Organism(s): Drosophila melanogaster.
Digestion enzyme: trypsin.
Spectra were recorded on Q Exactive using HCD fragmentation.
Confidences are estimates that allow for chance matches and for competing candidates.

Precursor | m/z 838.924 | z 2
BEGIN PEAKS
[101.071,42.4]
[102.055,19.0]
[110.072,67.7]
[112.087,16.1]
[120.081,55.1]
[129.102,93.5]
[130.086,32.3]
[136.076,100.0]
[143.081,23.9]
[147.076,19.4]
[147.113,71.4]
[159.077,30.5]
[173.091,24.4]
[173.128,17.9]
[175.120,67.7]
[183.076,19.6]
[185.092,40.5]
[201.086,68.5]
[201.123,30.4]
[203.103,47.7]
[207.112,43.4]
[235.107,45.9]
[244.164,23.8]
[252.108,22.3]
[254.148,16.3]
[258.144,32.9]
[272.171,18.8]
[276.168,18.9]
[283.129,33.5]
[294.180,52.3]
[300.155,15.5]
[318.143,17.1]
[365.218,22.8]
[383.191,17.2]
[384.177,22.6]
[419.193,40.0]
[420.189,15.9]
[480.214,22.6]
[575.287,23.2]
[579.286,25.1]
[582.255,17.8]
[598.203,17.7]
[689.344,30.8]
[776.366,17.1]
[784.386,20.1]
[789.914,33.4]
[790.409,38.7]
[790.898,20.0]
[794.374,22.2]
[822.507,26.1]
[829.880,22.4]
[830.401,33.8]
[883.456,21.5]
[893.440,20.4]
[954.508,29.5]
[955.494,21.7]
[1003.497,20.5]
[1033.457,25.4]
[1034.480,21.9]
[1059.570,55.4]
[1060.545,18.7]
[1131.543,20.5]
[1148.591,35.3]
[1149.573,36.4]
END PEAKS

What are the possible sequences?
EAVTQGHAVQQYAFK
Probability: 99%

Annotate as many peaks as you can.
y1 +K 147.11; y2 +F 294.18; y3 +A 365.22; y6 +QQY 784.39; y7 +V 883.46; y8 +A 954.51; y10 +GH 1148.59; y12²⁺ +TQ 689.34; b2 +EA 201.09; b3 +V 300.16; b8 794.37; b9 +V 893.44; b11 +QQ 1149.57; b11²⁺ 575.29; y1-H2O 129.10; y1-NH3 130.09; y2-H2O 276.17; b2-H2O 183.08; b4-H2O 383.19; b8-H2O 776.37; b10-H2O 1003.50; b11-H2O 1131.54; a1 102.06; a2 173.09; p-NH3²⁺ 830.40; internal-VT-CO 173.13; internal-VT 201.12; internal-YA-CO 207.11; internal-YA 235.11; internal-QQY 420.19; imm(Q) 101.07; imm(H) 110.07; imm(F) 120.08; imm(Y) 136.08

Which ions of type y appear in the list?
y1, y2, y3, y6, y7, y8, y10 and y12.

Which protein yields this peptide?
Dynactin subunit 1 (DCTN1-p150, P13496), residues 667 to 681.

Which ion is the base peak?
Peak at m/z 136.076, assigned imm(Y): the immonium ion of tyrosine.